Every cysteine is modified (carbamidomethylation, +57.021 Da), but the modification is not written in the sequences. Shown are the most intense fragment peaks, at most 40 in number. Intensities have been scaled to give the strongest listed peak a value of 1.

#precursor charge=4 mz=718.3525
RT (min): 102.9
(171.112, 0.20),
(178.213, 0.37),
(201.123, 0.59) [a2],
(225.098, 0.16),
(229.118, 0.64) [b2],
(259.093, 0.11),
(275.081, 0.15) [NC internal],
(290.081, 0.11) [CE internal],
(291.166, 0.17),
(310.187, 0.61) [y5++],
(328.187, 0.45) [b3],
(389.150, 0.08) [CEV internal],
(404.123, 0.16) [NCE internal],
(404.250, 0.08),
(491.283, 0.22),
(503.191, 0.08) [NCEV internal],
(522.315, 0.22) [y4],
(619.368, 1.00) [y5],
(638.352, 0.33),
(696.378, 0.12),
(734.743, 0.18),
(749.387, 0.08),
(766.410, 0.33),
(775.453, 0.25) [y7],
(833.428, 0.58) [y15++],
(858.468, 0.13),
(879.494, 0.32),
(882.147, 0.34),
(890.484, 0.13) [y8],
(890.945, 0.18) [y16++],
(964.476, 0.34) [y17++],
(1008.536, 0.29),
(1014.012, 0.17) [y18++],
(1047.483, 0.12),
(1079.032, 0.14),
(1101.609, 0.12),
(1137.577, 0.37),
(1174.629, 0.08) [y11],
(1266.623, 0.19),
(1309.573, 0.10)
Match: DLVINCEVFDPQEHGNIN[Deamidated]GVPPHLR
Reliability: high
Modifications: deamidation on N18
Molecular formula: C125H192N36O40S
Theoretical neutral mass: 2869.3817 Da
Error: -0.3 ppm
Matched intensity: 57%
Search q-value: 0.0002

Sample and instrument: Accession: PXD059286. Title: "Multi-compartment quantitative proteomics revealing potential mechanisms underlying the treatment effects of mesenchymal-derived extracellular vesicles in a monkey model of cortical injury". The sample comes from Macaca mulatta. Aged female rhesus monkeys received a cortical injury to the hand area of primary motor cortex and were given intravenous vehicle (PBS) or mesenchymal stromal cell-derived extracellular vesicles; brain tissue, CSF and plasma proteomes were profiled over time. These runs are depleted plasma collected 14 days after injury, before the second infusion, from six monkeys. Sample details: material: depleted plasma; health: cortical injury of primary motor cortex; time: 14 days after injury (before second infusion). Digestion: trypsin. Instrument and fragmentation method: Orbitrap Fusion Lumos, HCD.